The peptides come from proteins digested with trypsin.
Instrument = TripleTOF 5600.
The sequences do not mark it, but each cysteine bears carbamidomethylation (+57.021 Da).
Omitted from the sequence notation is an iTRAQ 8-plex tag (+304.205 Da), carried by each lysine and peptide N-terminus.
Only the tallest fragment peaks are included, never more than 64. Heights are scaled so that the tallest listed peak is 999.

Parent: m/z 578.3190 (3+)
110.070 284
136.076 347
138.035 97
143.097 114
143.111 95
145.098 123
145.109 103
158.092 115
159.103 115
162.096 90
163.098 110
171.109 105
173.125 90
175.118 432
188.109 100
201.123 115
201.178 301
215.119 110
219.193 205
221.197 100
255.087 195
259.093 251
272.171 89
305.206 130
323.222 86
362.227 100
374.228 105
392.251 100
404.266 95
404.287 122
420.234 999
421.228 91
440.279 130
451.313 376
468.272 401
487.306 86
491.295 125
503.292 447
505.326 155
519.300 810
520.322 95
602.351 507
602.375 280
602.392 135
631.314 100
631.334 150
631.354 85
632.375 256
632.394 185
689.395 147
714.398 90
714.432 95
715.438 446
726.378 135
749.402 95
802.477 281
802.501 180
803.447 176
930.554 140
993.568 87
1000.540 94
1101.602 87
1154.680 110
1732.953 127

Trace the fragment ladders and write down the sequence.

Converting the precursor at m/z 578.3190 (3+) to neutral mass gives 1731.935 Da.

y ions in order from the C-terminus, measured from water plus a proton (19.018):
y1 175.118: +156.100 = R
y? 503.292: +328.174 = residues not identified by this step
y? 602.351: +99.059 = V
y? 715.438: +113.087 = L/I
y? 802.477: +87.039 = S
y? 930.554: +128.077 = Q
y? 1101.602: +171.048 = a gap that could be G + N
What is left from the last y ion to MH+: 631.34 = residues not identified by this step

In the b series, reading runs from the N-terminus and begins at a proton (1.007):
b1 420.234: +419.227 = D with the terminal +304.21
b2 519.300: +99.066 = V
b3 632.394: +113.094 = L/I
b5 803.447: +171.053 = a gap that could be G + N

Partial sequence: DVL(171.053 Da)QSLV(328.174 Da)R. L stands for leucine or isoleucine, which have the same mass.

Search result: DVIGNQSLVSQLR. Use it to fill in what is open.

171.053 = GN (calculated 171.064)
328.174 = SQL (calculated 328.175)
Whole peptide: calculated 1731.979 Da, measured 1731.935.

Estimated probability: 0.99
Annotation: 420.23 b1; 519.30 b2; 602.35 y5; 503.29 y4; 715.44 y6; 175.12 y1; 802.48 y7; 632.39 b3; 803.45 b5; 930.55 y8; 158.09 y1-NH3; 392.25 a1; 1000.54 b7-H2O; 1101.60 y10